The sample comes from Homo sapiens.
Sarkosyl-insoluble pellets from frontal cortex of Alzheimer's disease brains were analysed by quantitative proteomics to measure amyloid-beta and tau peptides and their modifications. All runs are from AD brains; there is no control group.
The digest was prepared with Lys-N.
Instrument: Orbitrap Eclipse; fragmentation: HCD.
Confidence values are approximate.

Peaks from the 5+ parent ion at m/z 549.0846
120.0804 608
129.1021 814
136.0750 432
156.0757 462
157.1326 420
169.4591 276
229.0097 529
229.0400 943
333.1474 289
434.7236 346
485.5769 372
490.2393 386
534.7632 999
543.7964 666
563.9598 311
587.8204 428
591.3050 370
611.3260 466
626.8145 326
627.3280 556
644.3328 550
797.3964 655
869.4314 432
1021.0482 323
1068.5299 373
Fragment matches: y1 = 156.0757; y7 2+ = 434.7236; y13 3+ = 485.5769; y8-H2O 2+ = 490.2393; y9 2+ = 534.7632; b9 2+ = 543.7964; y10 2+ = 591.3050; y5 = 611.3260; y11 2+ = 626.8145; b11 2+ = 644.3328; y6 = 797.3964; y9 = 1068.5299
Best match: KVQRAVC(+57.02)MLSNTTAIAEAWARLDH (confidence 0.90)
Chemical formula: C117H193N37O35S2
Monoisotopic mass: 2740.3901 Da
Precursor mass error: -1.3 ppm
Matched intensity: 48%
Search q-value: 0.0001
Neutral mass: 2740.387 Da
Order not shown by the fragments: K1-L9, S10-N11, A16-E17, A20-D23